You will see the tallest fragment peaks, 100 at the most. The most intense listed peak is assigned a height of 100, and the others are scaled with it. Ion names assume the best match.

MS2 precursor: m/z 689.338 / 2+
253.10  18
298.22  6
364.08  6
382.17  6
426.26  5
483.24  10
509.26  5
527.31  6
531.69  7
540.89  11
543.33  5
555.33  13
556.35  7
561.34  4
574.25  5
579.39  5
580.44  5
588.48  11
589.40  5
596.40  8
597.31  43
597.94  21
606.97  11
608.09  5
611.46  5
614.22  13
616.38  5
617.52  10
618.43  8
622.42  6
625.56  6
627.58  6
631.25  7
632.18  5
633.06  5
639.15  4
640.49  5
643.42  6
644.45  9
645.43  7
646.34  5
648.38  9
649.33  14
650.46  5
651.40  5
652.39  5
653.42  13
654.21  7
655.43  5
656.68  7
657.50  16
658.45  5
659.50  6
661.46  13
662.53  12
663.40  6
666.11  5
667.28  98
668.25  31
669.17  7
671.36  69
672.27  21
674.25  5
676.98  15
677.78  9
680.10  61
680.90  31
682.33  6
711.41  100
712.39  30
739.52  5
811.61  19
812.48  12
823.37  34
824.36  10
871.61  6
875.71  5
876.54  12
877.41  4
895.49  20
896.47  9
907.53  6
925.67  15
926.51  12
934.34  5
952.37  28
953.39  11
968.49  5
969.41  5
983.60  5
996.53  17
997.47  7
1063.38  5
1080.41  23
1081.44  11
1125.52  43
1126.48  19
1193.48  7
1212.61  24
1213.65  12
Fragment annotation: 253.10 y2+, 298.22 b3+, 364.08 y3-H2O+, 382.17 y3+, 426.26 b4+, 483.24 y4+, 527.31 a5+, 540.89 y9++, 555.33 b5+, 597.31 y10++, 606.97 b11++, 667.28 y6+, 668.25 y6+ iso1, 680.10 parent-H2O++, 711.41 b6+, 712.39 b6+ iso1, 823.37 y7+, 824.36 y7+ iso1, 895.49 b8+, 896.47 b8+ iso1, 934.34 y8-H2O+, 952.37 y8+, 953.39 y8+ iso1, 996.53 b9+, 997.47 b9+ iso1, 1080.41 y9+, 1081.44 y9+ iso1, 1125.52 b10+, 1126.48 b10+ iso1, 1193.48 y10+, 1212.61 b11+, 1213.65 b11+ iso1
Peptide candidates: {"ALLQERPSTESM[+15.9949]": "high"}
Elemental formula: C56H96N16O22S
Calculated monoisotopic mass: 1376.6606 Da
Explained intensity: 54%
Bond coverage: 9 of 11
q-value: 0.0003
Neutral mass: 1376.661 Da
Peptide ends: one end was not made by the enzyme
Residues whose order the peaks leave open: A1-L2, P7-S8

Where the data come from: The sample: run type: standard; material: synthetic tryptic peptide pool. Instrument: Orbitrap Fusion ETD; fragmentation: CID. The fragment scans are low resolution (about ±0.5 m/z). The peptides are synthetic standards.